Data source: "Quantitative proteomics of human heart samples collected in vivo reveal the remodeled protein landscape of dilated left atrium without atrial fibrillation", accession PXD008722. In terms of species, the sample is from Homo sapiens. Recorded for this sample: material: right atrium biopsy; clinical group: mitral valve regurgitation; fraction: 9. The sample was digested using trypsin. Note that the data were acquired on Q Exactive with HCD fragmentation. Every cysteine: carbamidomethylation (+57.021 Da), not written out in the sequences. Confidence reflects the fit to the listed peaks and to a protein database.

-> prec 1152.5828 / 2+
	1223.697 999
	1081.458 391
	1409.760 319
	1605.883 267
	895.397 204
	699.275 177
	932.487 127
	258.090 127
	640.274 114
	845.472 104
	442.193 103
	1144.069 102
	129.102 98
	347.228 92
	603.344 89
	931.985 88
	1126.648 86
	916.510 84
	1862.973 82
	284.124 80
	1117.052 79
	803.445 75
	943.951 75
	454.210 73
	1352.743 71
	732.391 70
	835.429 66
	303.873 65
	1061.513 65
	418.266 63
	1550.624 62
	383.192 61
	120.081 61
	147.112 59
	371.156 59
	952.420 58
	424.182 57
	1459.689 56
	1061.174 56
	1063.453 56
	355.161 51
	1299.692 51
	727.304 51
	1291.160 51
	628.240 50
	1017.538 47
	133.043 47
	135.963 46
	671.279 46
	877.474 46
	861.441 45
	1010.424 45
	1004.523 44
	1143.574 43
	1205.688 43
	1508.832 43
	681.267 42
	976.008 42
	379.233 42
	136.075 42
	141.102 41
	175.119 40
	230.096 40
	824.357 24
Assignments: 147.112 -> y1; 347.228 -> y3; 418.266 -> y4; 603.344 -> y6; 732.391 -> y7; 845.472 -> y8; 916.510 -> y9; 1126.648 -> y11; 1223.697 -> y12; 1352.743 -> y13; 1409.760 -> y14; 1508.832 -> y15; 1605.883 -> y16; 803.445 -> y16++; 1862.973 -> y18; 931.985 -> y18++; 1117.052 -> y22++; 355.161 -> b4; 442.193 -> b5; 699.275 -> b7; 895.397 -> b9; 952.420 -> b10; 1081.458 -> b11; 1459.689 -> b15; 129.102 -> y1-H2O; 1205.688 -> y12-H2O; 424.182 -> b5-H2O; 681.267 -> b7-H2O; 1063.453 -> b11-H2O; 141.102 -> a2; 671.279 -> a7; 1143.574 -> prec-H2O++; 1144.069 -> prec-NH3++; 230.096 -> internal PC-CO; 258.090 -> internal PC; 284.124 -> internal PGE; 371.156 -> internal PGES; 379.233 -> internal PPLA; 383.192 -> internal PVGE; 454.210 -> internal PCPV; 628.240 -> internal PGESPC; 640.274 -> internal PCPVGE; 133.043 -> immonium C(cam); 932.487 -> y18++ M+1
Proposed peptides:
#1 APGESPCPVGEPPLALENAASLK (secure, 99%)
Mods: only the fixed ones
Monoisotopic mass: 2303.1467 Da
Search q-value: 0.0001
Protein: Transforming acidic coiled-coil-containing protein 2 (TACC2, O95359)
Position in protein: 1263-1285
Neutral mass: 2303.151 Da